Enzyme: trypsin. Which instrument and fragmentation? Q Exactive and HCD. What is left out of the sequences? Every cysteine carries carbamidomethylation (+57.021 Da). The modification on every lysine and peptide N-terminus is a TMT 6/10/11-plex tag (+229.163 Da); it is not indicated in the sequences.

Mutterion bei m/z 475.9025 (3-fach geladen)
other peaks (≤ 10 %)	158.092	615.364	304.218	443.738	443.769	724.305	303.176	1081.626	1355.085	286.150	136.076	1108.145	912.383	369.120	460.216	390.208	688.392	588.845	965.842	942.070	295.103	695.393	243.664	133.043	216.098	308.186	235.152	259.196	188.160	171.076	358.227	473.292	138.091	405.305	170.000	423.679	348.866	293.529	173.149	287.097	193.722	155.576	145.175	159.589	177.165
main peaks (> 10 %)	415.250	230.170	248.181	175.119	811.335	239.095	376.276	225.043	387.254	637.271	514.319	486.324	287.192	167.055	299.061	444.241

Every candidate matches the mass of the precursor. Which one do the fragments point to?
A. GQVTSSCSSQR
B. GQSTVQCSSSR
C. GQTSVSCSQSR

A, sequence GQVTSSCSSQR.

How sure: firm, 99%
Peaks accounted for:
- 133.043: immonium C(cam)
- 158.092: y1-NH3
- 175.119: y1
- 216.098: internal SQ
- 230.170: intact tag
- 259.196: a1
- 286.150: y2-NH3
- 287.192: b1
- 303.176: y2
- 387.254: a2
- 390.208: y3
- 415.250: b2
- 460.216: y4-NH3
- 486.324: a3
- 514.319: b3
- 615.364: b4
- 637.271: y5
- 724.305: y6
- 811.335: y7
- 912.383: y8